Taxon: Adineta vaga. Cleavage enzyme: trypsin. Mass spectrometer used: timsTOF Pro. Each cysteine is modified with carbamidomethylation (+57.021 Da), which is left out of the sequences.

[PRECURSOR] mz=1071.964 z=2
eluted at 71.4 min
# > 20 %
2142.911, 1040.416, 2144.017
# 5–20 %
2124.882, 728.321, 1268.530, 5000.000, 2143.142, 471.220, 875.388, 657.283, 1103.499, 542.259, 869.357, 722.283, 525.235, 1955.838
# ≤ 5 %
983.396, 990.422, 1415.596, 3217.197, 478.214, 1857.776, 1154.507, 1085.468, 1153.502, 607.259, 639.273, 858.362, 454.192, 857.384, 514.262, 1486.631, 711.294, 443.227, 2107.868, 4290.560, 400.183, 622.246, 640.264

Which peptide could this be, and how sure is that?
GEVNAADAFDIGNFDEDDTK
Probability: 99%

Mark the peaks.
2142.911 (parent+), 1040.416 (y9+), 728.321 (b8+), 1268.530 (y11+), 471.220 (b5+), 875.388 (b9+), 657.283 (b7+), 1103.499 (b11+), 542.259 (b6+), 869.357 (y7+), 722.283 (y6+), 525.235 (b6-NH3+), 983.396 (y8+), 990.422 (b10+), 1415.596 (y12+), 478.214 (y4+), 1857.776 (y17+), 1154.507 (y10+ isotope), 1153.502 (y10+), 607.259 (y5+), 639.273 (b7-H2O+), 858.362 (b9-NH3+), 454.192 (b5-NH3+), 857.384 (b9-H2O+), 514.262 (a6+), 1486.631 (y13+), 711.294 (b8-NH3+), 443.227 (a5+), 400.183 (b4+), 640.264 (b7-NH3+)